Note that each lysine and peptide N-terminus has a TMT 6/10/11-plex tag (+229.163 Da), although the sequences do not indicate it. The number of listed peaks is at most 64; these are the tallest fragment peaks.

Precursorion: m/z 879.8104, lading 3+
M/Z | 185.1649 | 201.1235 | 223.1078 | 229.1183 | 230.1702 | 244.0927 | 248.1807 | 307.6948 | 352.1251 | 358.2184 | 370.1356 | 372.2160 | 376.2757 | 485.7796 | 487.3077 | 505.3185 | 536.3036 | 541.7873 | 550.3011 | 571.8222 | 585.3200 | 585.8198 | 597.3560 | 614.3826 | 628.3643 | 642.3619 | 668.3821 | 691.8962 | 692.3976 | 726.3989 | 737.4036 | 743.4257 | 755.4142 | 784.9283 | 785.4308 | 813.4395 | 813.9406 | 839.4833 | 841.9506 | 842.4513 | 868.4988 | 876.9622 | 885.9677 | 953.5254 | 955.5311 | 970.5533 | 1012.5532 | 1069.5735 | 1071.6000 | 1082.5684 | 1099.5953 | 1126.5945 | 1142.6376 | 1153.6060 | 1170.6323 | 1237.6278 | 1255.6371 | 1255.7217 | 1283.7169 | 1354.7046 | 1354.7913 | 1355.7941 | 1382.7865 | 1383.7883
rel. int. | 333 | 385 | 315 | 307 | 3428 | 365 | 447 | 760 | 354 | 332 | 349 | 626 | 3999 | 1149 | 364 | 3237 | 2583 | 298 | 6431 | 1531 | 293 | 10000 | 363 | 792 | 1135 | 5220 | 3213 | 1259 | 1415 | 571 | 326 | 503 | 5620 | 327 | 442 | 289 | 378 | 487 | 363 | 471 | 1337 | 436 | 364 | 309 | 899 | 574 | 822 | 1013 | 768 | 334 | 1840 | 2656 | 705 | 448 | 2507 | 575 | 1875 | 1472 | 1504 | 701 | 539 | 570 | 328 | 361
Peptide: LRDEINEALVEGGGSLSYEK, very high
Precursor mass error: +1.2 ppm; Bond coverage: 16 of 19; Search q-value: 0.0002; Protein match: Cytochrome P450 6g1 (Cyp6g1, Q9V674); Residues: 338-357; Neutral mass: 2636.409 Da; Order taken from the database: L1-D3, I5-N6
Fragment matches: 201.1235 internal SL | 229.1183 internal VE | 230.1702 cleaved tag | 244.0927 internal NE | 307.6948 b3++ | 372.2160 b4++ | 376.2757 y1 | 485.7796 b6++ | 487.3077 y2-H2O | 505.3185 y2 | 541.7873 b7-NH3++ | 550.3011 b7++ | 585.8198 b8++ | 597.3560 b3-NH3 | 614.3826 b3 | 642.3619 b9++ | 668.3821 y3 | 691.8962 b10++ | 692.3976 b10++ 13C | 726.3989 b4-NH3 | 737.4036 y4-H2O | 743.4257 b4 | 755.4142 y4 | 784.9283 b12++ | 785.4308 b12++ 13C | 813.4395 b13++ | 813.9406 b13++ 13C | 839.4833 b5-NH3 | 841.9506 b14++ | 842.4513 b14++ 13C | 868.4988 y5 | 953.5254 b6-NH3 | 955.5311 y6 | 970.5533 b6 | 1012.5532 y7 | 1069.5735 y8 | 1071.6000 a7 | 1082.5684 b7-NH3 | 1099.5953 b7 | 1126.5945 y9 | 1142.6376 a8 | 1153.6060 b8-NH3 | 1170.6323 b8 | 1237.6278 y10-H2O | 1255.6371 y10 | 1255.7217 a9 | 1283.7169 b9 | 1354.7046 y11 | 1354.7913 a10 | 1355.7941 a10 13C | 1382.7865 b10 | 1383.7883 b10 13C

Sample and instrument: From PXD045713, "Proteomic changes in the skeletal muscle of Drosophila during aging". Sample origin: Drosophila melanogaster. Sample details: run type: fraction series; strain: w1118; material: thorax (skeletal muscle), male; mixed conditions: age 1 week and 8 weeks; fraction: 11. Protease for the digest: trypsin. For these measurements the instrument was Orbitrap Fusion and fragmentation was done by HCD.